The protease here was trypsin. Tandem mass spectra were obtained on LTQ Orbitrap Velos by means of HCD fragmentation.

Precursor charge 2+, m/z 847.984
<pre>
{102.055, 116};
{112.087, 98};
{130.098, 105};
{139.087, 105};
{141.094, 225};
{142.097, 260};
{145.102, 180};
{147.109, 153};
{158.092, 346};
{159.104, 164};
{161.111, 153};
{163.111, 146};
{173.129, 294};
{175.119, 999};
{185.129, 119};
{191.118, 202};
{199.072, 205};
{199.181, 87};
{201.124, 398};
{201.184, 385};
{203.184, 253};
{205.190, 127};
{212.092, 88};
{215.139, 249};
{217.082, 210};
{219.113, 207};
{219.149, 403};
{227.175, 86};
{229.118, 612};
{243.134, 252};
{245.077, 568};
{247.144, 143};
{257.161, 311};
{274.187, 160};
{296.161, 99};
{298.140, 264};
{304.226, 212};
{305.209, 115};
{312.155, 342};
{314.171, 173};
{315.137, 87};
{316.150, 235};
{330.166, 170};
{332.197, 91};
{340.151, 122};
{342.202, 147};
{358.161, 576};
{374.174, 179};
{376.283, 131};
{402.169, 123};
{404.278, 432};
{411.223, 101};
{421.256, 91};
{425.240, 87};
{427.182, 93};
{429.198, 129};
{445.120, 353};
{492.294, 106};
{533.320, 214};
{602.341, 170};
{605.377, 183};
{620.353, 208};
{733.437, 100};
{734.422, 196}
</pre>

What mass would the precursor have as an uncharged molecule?
Evaluating 2 × (m/z − 1.00728) gives 1693.953 Da.

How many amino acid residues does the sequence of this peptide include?
The peptide has 12 residues.

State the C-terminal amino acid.
Arginine, R.

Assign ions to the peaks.
102.055 is E immonium; 112.087 is R-NH3 immonium; 158.092 is y1-NH3+; 175.119 is y1+; 257.161 is y2-NH3+; 274.187 is y2+; 296.161 is int(ELA-H2O); 305.209 is intact tag; 312.155 is int(ESL-H2O); 314.171 is int(ELA); 330.166 is int(ESL); 332.197 is int(LAF); 340.151 is int(LDE-H2O); 342.202 is int(LLD); 358.161 is int(LDE); 376.283 is a1+; 404.278 is b1+; 421.256 is y3+; 429.198 is int(DELA); 492.294 is y4+; 533.320 is b2+; 602.341 is b3-H2O+; 605.377 is y5+; 620.353 is b3+; 733.437 is b4+; 734.422 is y6+

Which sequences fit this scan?
(+304.21)-VESLLDELAFVR
Assignment confidence: 99%

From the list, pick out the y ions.
y1, y2, y3, y4, y5 and y6.